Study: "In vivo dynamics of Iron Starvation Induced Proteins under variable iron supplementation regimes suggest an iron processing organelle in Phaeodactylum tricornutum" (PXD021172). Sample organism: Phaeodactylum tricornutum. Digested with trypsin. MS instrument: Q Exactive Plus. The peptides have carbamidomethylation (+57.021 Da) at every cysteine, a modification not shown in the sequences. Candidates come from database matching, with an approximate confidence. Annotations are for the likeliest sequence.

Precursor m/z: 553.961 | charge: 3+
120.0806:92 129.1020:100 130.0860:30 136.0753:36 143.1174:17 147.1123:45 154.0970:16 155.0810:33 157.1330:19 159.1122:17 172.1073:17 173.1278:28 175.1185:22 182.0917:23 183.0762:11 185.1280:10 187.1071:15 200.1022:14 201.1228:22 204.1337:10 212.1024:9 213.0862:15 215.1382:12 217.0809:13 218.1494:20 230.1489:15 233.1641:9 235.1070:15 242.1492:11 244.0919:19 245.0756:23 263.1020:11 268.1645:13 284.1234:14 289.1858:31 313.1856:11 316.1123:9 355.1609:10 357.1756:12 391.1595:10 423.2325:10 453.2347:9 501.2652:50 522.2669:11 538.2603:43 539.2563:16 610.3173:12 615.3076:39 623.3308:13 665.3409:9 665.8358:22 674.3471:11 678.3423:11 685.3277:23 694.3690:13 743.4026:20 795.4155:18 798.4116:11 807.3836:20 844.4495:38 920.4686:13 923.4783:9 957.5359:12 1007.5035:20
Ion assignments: [(129.1020, "y1-H2O"), (120.0806, "imm(F)"), (501.2652, "y5"), (147.1123, "y1"), (538.2603, "b5-H2O"), (615.3076, "y6"), (844.4495, "y8"), (289.1858, "y3"), (130.0860, "y1-NH3"), (685.3277, "b6-H2O"), (182.0917, "b2-H2O"), (201.1228, "y2-NH3"), (665.8358, "y12-NH3++"), (218.1494, "y2"), (743.4026, "y7"), (244.0919, "int. QD"), (157.1330, "int. AI-CO"), (172.1073, "a2"), (230.1489, "int. TK"), (213.0862, "int. PD"), (235.1070, "int. DF-CO"), (200.1022, "b2"), (284.1234, "int. PDA"), (215.1382, "int. LT"), (957.5359, "y9"), (610.3173, "y11++"), (357.1756, "int. IQD"), (183.0762, "b2-NH3"), (313.1856, "b3"), (263.1020, "int. DF"), (674.3471, "y12++"), (798.4116, "b7-H2O"), (242.1492, "int. IQ"), (391.1595, "int. QDF"), (185.1280, "int. AI"), (423.2325, "b4-H2O"), (355.1609, "int. PDAA"), (665.3409, "y12-H2O++"), (212.1024, "int. NP")]
Best candidate: QAIQDFLTKNPDAAK, very high
Calculated mass: 1658.8628 Da
Explained intensity: 68%
Species: Phaeodactylum tricornutum
Precursor neutral mass: 1658.861 Da
Stretches of unproven order: Q1-A2, D5-F6, P11-D12